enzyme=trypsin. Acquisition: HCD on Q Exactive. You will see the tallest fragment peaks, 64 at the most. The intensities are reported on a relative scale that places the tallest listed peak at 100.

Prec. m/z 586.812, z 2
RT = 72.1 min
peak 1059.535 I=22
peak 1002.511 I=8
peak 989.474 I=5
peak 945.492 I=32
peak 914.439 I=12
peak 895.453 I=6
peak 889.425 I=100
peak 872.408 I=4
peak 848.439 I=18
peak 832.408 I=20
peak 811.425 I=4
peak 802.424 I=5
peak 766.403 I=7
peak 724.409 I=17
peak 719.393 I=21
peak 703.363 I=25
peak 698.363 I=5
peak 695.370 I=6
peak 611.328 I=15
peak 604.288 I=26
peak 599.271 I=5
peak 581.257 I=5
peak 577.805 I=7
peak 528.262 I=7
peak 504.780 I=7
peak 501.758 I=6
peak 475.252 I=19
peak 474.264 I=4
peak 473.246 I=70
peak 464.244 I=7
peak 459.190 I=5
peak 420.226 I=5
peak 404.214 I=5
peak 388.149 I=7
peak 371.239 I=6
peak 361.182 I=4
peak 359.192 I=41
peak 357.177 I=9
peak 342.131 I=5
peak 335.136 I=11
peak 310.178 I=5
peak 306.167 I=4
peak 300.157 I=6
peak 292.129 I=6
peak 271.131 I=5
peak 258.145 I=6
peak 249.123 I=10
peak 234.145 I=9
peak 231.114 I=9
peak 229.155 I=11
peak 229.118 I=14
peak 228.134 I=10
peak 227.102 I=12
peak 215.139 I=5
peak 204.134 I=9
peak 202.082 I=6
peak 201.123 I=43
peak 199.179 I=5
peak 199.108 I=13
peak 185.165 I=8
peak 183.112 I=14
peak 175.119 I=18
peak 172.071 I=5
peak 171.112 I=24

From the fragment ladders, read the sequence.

The precursor is at m/z 586.812, its charge is 2+, and its neutral mass is 1171.609 Da.

The y series goes from the C-terminus, and its starting value is water plus a proton (19.018):
y 404.214: +385.196 = unidentified residues
y 475.252: +71.038 = A
y 604.288: +129.036 = E
y 703.363: +99.075 = V
y 832.408: +129.045 = E
y 889.425: +57.017 = G
y 1002.511: +113.086 = L/I
y 1059.535: +57.024 = G
The whole peptide (MH+) lies 113.08 above the last y ion, matching L/I

That gives LGLGEVEA{385.196}; these steps do not settle the rest. Any L could be I.

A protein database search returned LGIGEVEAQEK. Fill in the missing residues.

385.196 = QEK (calculated 385.196)
The whole peptide comes to 1171.608 Da, against 1171.609 measured.

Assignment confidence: near certain, 99%
Peaks accounted for:
b2 171.112
internal GIG 228.134
y2-H2O 258.145
internal IGE 300.157
internal GIGE 357.177
y3 404.214
y4 475.252
y9^2 501.758
precursor-H2O^2 577.805
y5 604.288
y6 703.363
y7 832.408
y8-NH3 872.408
y8 889.425
y9 1002.511
y10 1059.535